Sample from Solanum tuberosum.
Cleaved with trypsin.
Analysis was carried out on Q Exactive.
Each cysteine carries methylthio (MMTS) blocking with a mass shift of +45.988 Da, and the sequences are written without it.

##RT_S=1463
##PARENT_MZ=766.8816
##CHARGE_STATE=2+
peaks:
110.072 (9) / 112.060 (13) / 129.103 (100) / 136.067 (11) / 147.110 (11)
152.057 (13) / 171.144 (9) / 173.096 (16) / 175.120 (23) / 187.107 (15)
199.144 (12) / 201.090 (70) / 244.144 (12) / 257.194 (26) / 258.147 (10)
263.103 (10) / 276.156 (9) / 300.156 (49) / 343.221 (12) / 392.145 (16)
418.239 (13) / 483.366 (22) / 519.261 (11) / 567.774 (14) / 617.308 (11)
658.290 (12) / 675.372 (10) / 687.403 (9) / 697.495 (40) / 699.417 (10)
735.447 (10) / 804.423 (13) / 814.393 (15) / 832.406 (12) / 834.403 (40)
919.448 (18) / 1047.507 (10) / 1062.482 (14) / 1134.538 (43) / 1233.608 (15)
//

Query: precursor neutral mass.
1531.749 Da; that is (m/z − 1.00728) times 2.

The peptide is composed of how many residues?
Its length is 14 residues.

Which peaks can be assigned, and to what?
175.120 = y(1), 418.239 = y(4), 804.423 = y(7), 919.448 = y(8), 1047.507 = y(9), 1134.538 = y(10), 567.774 = y(10)(2+), 1233.608 = y(11), 617.308 = y(11)(2+), 201.090 = b(2), 300.156 = b(3)

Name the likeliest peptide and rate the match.
AEVVSQDEKESGVR
Confidence: almost certain, 99%
Also possible: -